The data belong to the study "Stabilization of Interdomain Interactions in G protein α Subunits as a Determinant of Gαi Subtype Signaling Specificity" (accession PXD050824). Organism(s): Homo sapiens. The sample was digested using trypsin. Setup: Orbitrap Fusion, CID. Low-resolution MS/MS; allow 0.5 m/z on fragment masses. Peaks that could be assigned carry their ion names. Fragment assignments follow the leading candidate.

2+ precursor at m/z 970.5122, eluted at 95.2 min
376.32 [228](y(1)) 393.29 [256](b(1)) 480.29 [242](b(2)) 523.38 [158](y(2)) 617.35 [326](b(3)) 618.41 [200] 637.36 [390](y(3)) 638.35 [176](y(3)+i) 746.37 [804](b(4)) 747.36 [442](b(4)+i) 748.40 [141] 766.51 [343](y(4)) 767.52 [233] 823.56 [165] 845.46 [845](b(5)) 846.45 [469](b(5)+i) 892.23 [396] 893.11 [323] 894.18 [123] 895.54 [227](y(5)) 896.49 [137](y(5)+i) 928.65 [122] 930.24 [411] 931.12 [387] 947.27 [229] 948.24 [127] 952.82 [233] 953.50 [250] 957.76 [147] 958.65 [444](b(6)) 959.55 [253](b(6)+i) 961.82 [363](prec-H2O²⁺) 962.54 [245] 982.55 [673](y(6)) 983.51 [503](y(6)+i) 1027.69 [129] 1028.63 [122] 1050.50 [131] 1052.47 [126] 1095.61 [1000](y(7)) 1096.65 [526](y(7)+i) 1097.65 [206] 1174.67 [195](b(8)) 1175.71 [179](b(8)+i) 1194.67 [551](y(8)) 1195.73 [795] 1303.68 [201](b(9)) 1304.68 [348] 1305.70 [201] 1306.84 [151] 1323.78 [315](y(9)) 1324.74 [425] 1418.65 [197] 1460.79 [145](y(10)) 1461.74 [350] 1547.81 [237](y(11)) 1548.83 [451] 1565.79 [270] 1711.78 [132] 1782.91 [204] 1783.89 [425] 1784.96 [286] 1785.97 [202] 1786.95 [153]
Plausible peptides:
#1 (tmt)-YSHEVLSEENFK(tmt) | 0.99
Formula: C82[13C]8H136N18[15N]2O27 | Calculated mass: 1939.0093 Da | Mass error: +0.3 ppm | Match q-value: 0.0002 | Species: Homo sapiens | Measured neutral mass: 1939.010 Da | Residues whose order the peaks leave open: none